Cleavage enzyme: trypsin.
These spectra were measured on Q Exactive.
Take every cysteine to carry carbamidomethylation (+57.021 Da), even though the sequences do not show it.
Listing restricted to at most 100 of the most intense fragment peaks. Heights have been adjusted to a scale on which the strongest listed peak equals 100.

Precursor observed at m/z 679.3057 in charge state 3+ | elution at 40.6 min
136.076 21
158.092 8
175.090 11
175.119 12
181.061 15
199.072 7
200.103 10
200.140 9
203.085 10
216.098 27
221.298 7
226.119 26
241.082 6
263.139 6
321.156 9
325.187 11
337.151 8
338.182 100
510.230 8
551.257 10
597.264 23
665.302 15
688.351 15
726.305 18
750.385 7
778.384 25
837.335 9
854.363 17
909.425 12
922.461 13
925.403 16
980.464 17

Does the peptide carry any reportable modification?
No, none.

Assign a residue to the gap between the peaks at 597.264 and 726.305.
Between the peaks lies a gap of 129.041, matching glutamate (E), for which the residue mass is 129.043.

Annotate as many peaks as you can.
136.076 -> imm Y, 158.092 -> y1-NH3, 175.090 -> int(MA-CO), 175.119 -> y1, 200.103 -> int(AQ), 200.140 -> a2, 203.085 -> int(MA), 321.156 -> y2-NH3, 338.182 -> y2, 510.230 -> y4, 551.257 -> b5, 597.264 -> y5, 665.302 -> b6, 726.305 -> y6, 750.385 -> a7, 778.384 -> b7, 837.335 -> y7-NH3, 854.363 -> y7, 909.425 -> b8, 925.403 -> y8, 980.464 -> b9

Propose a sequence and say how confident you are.
NIAHDNLMAMAQESGDYR
Match probability: 99%

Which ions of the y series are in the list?
y1, y2, y4, y5, y6, y7 and y8.

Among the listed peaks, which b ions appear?
b5, b6, b7, b8 and b9.

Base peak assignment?
The m/z 338.182 peak is y2, meaning the last 2 residues (YR), charge 1+.

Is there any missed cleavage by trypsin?
No.